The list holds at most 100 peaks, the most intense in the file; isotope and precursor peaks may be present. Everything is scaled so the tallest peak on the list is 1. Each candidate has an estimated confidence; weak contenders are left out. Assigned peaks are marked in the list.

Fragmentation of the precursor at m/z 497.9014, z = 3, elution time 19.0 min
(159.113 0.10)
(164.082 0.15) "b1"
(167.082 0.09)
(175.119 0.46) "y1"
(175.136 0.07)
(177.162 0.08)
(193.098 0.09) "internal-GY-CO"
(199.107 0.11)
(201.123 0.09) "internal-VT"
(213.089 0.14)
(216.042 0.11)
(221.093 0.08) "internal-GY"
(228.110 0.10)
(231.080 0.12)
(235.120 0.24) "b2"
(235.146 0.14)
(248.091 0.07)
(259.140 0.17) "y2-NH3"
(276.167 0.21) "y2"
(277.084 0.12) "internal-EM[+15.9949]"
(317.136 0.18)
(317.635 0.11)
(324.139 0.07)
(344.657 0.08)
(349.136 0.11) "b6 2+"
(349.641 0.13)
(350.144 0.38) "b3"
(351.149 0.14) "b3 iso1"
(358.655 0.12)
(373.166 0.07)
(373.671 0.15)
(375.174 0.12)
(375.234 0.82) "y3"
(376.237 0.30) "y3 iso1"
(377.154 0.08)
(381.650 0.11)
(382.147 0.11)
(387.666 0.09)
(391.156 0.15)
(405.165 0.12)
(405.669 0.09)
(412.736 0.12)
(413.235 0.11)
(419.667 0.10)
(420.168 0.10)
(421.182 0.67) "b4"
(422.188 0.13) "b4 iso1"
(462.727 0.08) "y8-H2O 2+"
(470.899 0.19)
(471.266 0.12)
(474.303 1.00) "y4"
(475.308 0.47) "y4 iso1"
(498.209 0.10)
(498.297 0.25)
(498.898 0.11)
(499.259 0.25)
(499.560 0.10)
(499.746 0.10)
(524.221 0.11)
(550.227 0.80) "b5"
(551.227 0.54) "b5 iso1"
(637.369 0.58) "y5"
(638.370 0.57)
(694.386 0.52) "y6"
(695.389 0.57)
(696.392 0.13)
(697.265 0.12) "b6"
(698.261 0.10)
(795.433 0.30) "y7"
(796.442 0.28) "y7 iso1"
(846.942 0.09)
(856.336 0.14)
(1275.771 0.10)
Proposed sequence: [+26.0157]-HADAEM[+15.9949]TGYVVTR, probability 90%
Mods: an acetaldehyde adduct on the N-terminus and oxidation on M6
Monoisotopic mass: 1490.6824 Da
Share of listed intensity explained: 58%
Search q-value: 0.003
Source protein: Mitogen-activated protein kinase 13 (MAPK13, O15264)
Location: 174-186
Organism: Homo sapiens
Measured neutral mass: 1490.682 Da

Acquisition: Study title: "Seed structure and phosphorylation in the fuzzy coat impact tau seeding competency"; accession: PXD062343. Sample organism: Homo sapiens. Conditions of this sample: treatment: SAPK4 (MAPK13) kinase. Protease: trypsin. Spectra from Orbitrap Exploris 480, fragmentation method HCD.